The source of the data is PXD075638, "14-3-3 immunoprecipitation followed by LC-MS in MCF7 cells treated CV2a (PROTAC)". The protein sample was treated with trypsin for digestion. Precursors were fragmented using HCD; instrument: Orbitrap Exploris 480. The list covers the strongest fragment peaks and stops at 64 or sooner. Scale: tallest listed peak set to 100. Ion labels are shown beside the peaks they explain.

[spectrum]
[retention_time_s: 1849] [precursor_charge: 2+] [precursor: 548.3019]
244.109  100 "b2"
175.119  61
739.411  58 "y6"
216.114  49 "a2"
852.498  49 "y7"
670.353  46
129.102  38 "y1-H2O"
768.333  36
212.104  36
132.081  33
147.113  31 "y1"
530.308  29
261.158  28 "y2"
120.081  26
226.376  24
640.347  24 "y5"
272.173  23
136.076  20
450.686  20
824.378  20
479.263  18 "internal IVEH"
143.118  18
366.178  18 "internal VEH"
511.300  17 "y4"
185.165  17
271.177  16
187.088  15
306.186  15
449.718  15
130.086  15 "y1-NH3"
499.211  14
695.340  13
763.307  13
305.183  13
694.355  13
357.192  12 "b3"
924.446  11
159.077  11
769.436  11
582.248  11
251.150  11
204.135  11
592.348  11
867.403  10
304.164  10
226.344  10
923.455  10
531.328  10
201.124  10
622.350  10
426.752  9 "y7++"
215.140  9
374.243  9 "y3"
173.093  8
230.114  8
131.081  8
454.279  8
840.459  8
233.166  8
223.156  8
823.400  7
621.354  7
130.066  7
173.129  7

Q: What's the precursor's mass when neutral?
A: 1094.589 Da, calculated as (m/z − 1.00728) × 2.

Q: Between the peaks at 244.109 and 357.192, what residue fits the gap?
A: It works out to 113.083, which fits leucine or isoleucine (L/I) (residue mass 113.084).

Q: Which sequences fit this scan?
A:
  GWIVEHINK - almost certain